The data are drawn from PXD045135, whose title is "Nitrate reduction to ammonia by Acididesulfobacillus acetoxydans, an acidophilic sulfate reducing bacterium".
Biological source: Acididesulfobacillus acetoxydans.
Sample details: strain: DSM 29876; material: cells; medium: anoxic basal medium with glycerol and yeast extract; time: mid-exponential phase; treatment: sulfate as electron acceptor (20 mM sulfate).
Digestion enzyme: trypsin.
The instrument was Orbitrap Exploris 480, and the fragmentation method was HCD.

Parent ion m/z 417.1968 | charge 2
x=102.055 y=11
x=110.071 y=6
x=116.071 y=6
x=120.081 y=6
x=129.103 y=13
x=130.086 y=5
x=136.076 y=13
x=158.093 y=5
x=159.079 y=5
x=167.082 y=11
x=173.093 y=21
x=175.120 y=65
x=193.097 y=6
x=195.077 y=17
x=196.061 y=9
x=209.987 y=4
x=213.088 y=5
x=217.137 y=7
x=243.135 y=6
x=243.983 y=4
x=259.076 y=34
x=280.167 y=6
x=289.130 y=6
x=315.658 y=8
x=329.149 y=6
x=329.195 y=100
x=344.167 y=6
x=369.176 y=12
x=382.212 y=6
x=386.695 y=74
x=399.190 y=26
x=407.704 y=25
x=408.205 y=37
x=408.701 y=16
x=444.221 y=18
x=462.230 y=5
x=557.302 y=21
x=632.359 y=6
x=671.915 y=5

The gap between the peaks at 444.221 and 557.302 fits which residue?
The gap equals 113.081 and corresponds to leucine or isoleucine (L/I), which has a residue mass of 113.084.

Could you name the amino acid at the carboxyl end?
Arginine (R).

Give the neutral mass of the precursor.
The m/z less the proton mass (1.00728), all multiplied by 2, is 832.379 Da.

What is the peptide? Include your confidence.
EM(ox)LDPGR (confident, 98%)

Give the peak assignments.
a1 (102.06) | y1-17 (158.09) | y1 (175.12) | b2-64 (213.09) | b2-18 (259.08) | y3 (329.20) | y6-17^2 (344.17) | y4 (444.22) | y5 (557.30)